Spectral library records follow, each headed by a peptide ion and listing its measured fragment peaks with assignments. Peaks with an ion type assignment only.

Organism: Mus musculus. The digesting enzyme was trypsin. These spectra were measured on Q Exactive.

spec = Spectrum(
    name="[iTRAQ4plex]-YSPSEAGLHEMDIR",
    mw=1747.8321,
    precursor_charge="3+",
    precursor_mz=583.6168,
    mass_to_charge=[110.07,136.08,145.11,158.09,175.12,249.10,267.11,271.18,280.18,288.20,308.17,395.20,400.69,513.18,534.27,543.77,561.28,579.29,663.31,708.33,779.37,800.37,836.39,921.48,949.48,970.48,1041.52],
    rel=[77,7,37,8,43,5,8,6,5,100,15,9,7,16,11,5,5,5,23,17,9,20,24,5,8,9,5],
    ann=["Imm-H","Imm-Y","whole tag","y_1-NH3","y_1","internal HE-H2O","internal HE","y_2-NH3","a_1","y_2","b_1","b_2","y_6++","internal HEMD","y_4","b_9++","b_4-H2O","b_4","y_5","b_5","b_6","y_6","b_7","a_8","b_8","y_8","y_9"]
)
Chance of being right: 0.99

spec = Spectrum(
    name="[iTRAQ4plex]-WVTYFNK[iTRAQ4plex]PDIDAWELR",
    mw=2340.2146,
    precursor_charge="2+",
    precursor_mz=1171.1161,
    mass_to_charge=[120.08,145.11,158.09,159.09,175.12,230.13,258.12,271.18,288.20,303.19,316.13,331.19,387.25,402.26,417.24,430.26,441.20,512.23,513.29,531.30,534.32,666.37,674.36,694.37,698.31,789.39,824.44,841.43,902.47,1017.51,1018.50,1114.55,1227.68,1500.79,1647.86],
    rel=[3,50,5,7,25,3,8,8,36,12,4,67,8,7,7,24,6,4,50,25,5,9,100,9,4,7,5,4,40,3,4,43,5,7,6],
    ann=["Imm-F","whole tag","y_1-NH3","Imm-W","y_1","internal AW-CO","internal AW","y_2-NH3","y_2","a_1","internal WE","b_1","internal NK[iTRAQ4plex]","a_2","y_3","b_2","internal PDID","internal PDIDA","b_3-H2O","b_3","internal FNK[iTRAQ4plex]","a_4","y_5","b_4","internal PDIDAW","y_6","y_12++","b_5","y_7","y_8","b_14-H2O++","y_9","b_7","y_11","y_12"]
)
Chance of being right: 0.99